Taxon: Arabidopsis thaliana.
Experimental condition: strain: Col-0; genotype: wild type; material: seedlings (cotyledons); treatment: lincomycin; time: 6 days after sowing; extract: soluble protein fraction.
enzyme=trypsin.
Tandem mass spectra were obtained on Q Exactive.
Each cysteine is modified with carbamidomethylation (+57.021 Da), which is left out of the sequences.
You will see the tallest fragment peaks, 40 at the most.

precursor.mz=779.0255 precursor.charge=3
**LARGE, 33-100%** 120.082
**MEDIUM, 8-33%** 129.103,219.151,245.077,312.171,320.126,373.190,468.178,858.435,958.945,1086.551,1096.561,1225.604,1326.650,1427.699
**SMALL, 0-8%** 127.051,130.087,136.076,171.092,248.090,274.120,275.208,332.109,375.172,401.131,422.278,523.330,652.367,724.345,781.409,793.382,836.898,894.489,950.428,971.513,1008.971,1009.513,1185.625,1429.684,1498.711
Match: GDFVDESSATTESDLEETFKK
Assignment confidence: 99%
Could also be: n/a
PTMs: none
Molecular formula: C99H151N23O42
Intensity explained: 68%
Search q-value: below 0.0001
Observed mass: 2334.055 Da
Peak identities: 120.082 (immonium F), 129.103 (y1-18), 130.087 (y1-17), 245.077 (int DE), 275.208 (y2), 320.126 (b3), 332.109 (int DES), 422.278 (y3), 523.330 (y4), 652.367 (y5), 781.409 (y6), 793.382 (y14(2+)), 836.898 (y15(2+)), 894.489 (y7), 950.428 (y17-17(2+)), 958.945 (y17(2+)), 1009.513 (y8), 1096.561 (y9), 1225.604 (y10), 1326.650 (y11), 1427.699 (y12), 1498.711 (y13)